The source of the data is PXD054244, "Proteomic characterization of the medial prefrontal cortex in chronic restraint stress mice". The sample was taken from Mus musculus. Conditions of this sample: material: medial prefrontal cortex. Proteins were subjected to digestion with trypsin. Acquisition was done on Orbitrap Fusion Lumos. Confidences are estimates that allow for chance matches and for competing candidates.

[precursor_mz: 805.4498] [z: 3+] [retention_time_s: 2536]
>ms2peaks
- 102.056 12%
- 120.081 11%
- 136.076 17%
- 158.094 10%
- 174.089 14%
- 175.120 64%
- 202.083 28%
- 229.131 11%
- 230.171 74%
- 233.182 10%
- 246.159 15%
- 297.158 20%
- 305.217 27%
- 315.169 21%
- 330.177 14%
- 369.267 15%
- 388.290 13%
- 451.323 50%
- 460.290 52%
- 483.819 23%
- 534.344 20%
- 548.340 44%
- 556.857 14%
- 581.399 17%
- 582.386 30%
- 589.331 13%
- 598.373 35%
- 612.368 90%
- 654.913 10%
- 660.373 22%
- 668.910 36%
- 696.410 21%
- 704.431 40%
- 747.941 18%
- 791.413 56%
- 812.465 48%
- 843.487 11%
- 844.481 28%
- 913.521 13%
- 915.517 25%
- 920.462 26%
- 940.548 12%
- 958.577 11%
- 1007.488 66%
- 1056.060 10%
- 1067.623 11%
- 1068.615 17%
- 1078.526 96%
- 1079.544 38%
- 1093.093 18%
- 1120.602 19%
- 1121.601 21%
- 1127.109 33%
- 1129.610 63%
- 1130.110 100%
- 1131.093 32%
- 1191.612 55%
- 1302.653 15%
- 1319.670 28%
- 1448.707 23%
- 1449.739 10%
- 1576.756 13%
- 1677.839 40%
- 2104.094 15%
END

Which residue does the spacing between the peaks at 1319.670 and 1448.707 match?
The difference is 129.037, which corresponds to glutamate (E), residue mass 129.043.

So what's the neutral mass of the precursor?
Mass (neutral) 2413.328 Da, computed as (m/z − 1.00728) × 3.

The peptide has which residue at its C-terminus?
Arginine, R.

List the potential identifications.
[TMTpro]-K[TMTpro]TQEQLASEMAELTAR [secure, 99%]

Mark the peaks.
y10+ 1078.526 | b5++ 612.368 | y9+ 1007.488 | y1+ 175.120 | y7+ 791.413 | y11+ 1191.612 | y4+ 460.290 | b9++ 812.465 | b4++ 548.340 | b7++ 704.431 | y15+ 1677.839 | b6++ 668.910 | y12+ 1319.670 | intact tag 305.217 | y8+ 920.462 | b3++ 483.819 | y13+ 1448.707 | y6+ 660.373 | b15++ 1120.602 | b8++ 747.941 | b1++ 369.267 | y2+ 246.159 | y12-NH3+ 1302.653 | y3-NH3+ 330.177 | y5+ 589.331 | y14+ 1576.756 | b11++ 913.521 | Imm-E 102.056 | y2-NH3+ 229.131 | y1-NH3+ 158.094

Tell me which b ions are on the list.
b1, b3, b4, b5, b6, b7, b8, b9, b11 and b15.